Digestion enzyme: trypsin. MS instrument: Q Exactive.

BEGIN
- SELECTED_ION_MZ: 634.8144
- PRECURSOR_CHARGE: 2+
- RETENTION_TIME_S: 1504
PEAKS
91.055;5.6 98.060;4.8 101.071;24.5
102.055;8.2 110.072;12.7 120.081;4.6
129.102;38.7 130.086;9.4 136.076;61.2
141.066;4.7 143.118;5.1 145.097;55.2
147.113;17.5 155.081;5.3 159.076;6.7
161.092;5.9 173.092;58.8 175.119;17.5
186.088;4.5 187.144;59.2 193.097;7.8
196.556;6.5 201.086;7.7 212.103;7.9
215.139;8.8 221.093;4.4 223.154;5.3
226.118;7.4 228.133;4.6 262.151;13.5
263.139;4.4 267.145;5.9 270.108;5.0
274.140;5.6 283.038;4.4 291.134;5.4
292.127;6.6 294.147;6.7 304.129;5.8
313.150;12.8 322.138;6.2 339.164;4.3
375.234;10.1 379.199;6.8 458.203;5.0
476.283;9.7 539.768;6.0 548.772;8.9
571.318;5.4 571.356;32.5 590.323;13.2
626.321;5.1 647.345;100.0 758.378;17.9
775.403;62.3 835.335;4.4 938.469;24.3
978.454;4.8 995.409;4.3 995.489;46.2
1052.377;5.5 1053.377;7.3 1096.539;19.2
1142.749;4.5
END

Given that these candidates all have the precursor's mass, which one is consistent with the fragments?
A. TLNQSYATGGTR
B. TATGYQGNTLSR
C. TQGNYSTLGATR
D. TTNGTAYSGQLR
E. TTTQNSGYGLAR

TATGYQGNTLSR, labeled B.

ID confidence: secure
Annotation:
175.119	y1
262.151	y2
375.234	y3
476.283	y4
590.323	y5
647.345	y6
775.403	y7
938.469	y8
995.489	y9
1096.539	y10
548.772	y10^2
173.092	b2
274.140	b3
758.378	y7-NH3
379.199	y7-H2O^2
978.454	y9-NH3
539.768	y10-H2O^2
155.081	b2-H2O
313.150	b4-H2O
145.097	a2
141.066	internal TG-H2O
159.076	internal TG
186.088	internal QG
187.144	internal TL-CO
193.097	internal GY-CO
215.139	internal TL
221.093	internal GY
292.127	internal YQ
304.129	internal TGY-H2O
322.138	internal TGY
101.071	imm(Q)
136.076	imm(Y)